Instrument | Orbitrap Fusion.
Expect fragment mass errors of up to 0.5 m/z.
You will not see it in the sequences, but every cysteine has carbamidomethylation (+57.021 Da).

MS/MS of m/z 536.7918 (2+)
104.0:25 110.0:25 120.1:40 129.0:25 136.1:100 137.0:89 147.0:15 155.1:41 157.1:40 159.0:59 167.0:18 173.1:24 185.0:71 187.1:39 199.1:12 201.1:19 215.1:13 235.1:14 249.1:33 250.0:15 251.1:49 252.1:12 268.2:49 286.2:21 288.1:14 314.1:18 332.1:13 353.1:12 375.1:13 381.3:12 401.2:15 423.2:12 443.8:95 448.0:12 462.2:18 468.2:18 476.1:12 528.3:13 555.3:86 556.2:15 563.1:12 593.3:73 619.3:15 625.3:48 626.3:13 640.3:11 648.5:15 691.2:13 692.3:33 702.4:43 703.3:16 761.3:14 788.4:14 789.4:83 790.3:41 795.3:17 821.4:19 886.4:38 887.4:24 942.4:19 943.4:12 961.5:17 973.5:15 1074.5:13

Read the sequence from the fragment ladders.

Precursor m/z 536.7918, charge 2+, neutral mass 1071.569 Da.

Reading from the C-terminal end, the y series starts at water plus a proton (19.018):
y(n) 155.1: +136.1 = unidentified residues
y(n) 268.2: +113.1 = L/I
y(n) 468.2: +200.0 = possibly A + E, or L/I + S, or T + V
y(n) 555.3: +87.1 = S
y(n) 702.4: +147.1 = F
y(n) 789.4: +87.0 = S
y(n) 886.4: +97.0 = P
y(n) 973.5: +87.1 = S
Taking the last y ion from MH+ leaves 99.1 = V

Sequence with mass gaps: VSPSFS[gap 200.0]L[gap 136.1]. Leu and Ile weigh the same, so both are written L.

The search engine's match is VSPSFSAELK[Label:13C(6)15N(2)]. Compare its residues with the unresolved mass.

Gap 200.0 -> AE (200.080)
Gap 136.1 -> K[Label:13C(6)15N(2)] (136.109)
Whole peptide: calculated 1071.569 Da, measured 1071.569.

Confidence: secure, 99%
Interpreted peaks: 120.1 [F immonium], 155.1 [y1], 159.0 [a2], 187.1 [b2], 268.2 [y2], 353.1 [b4-H2O], 443.8 [y8 2+], 468.2 [y4], 555.3 [y5], 556.2 [y5 isotope], 702.4 [y6], 703.3 [y6 isotope], 789.4 [y7], 790.3 [y7 isotope], 886.4 [y8], 887.4 [y8 isotope], 973.5 [y9]